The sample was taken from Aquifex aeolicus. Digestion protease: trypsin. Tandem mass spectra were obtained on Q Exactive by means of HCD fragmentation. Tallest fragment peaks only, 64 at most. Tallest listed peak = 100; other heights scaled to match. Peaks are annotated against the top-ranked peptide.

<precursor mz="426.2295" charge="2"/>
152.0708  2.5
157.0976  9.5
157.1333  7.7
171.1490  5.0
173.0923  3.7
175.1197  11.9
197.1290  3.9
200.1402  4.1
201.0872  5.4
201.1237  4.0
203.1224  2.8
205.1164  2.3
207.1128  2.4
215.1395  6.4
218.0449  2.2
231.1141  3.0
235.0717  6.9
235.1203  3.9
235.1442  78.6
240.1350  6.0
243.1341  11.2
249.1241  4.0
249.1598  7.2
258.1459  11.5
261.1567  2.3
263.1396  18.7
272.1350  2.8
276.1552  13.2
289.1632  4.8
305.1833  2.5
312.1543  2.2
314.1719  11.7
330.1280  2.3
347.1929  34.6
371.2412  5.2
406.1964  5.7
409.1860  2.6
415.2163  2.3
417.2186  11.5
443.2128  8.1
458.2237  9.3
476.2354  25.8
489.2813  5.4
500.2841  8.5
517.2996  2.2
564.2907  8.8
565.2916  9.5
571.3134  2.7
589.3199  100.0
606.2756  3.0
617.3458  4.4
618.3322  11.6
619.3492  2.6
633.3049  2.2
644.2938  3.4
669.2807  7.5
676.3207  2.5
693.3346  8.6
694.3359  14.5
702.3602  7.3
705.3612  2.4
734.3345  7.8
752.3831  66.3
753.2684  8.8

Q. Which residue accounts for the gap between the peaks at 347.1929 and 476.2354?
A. A gap of 129.0425 fits glutamate (E), residue mass 129.0426.

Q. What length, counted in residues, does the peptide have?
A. It has 7 residues.

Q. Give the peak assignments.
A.
mz,ion
173.0923,int(EA-CO)
201.0872,int(EA)
215.1395,int(LE-CO)
235.1442,a(2)
243.1341,int(LE)
258.1459,y(2)-H2O
263.1396,b(2)
276.1552,y(2)
314.1719,int(LEA)
330.1280,int(EAE)
347.1929,y(3)
406.1964,int(YLE)
443.2128,int(LEAE)
458.2237,y(4)-H2O
476.2354,y(4)
571.3134,y(5)-H2O
589.3199,y(5)
752.3831,y(6)

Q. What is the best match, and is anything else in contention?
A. VYLEAEK (prob. 99%)

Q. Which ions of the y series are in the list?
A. y2, y3, y4, y5 and y6.

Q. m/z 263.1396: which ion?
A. m/z 263.1396 is b(2): the first 2 residues (VY), charge 1+.